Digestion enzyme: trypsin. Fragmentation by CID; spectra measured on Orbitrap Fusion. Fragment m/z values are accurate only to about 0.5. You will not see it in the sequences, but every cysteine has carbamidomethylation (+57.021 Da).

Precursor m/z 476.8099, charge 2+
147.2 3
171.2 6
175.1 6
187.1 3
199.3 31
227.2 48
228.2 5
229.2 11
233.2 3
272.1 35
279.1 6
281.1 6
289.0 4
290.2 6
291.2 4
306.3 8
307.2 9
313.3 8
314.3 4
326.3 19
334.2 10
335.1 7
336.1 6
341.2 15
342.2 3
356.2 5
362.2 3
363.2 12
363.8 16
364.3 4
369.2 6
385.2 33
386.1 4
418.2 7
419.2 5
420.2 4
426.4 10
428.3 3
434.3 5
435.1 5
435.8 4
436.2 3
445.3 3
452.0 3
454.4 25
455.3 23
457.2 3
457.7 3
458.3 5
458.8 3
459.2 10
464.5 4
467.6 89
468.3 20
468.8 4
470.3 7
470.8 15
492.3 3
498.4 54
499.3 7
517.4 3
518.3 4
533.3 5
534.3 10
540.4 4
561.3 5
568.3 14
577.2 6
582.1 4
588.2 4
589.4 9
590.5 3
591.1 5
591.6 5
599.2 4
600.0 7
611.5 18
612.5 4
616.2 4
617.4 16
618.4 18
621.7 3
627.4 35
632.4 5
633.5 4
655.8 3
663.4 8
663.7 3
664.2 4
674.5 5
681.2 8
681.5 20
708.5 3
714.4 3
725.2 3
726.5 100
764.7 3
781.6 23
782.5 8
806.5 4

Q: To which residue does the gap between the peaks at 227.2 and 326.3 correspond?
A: Spacing 99.1 -> valine (V), residue mass 99.1.

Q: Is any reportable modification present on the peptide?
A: Negative.

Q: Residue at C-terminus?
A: Residue: arginine (R).

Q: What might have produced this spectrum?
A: LLVELLPR
Reliability: 99%

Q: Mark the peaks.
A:
| m/z | ion |
|---|---|
| 175.1 | y1 |
| 199.3 | a2 |
| 227.2 | b2 |
| 272.1 | y2 |
| 326.3 | b3 |
| 363.8 | y6(2+) |
| 385.2 | y3 |
| 386.1 | y3 iso1 |
| 467.6 | precursor-H2O(2+) |
| 498.4 | y4 |
| 499.3 | y4 iso1 |
| 568.3 | b5 |
| 627.4 | y5 |
| 663.4 | b6-H2O |
| 681.5 | b6 |
| 708.5 | y6-H2O |
| 726.5 | y6 |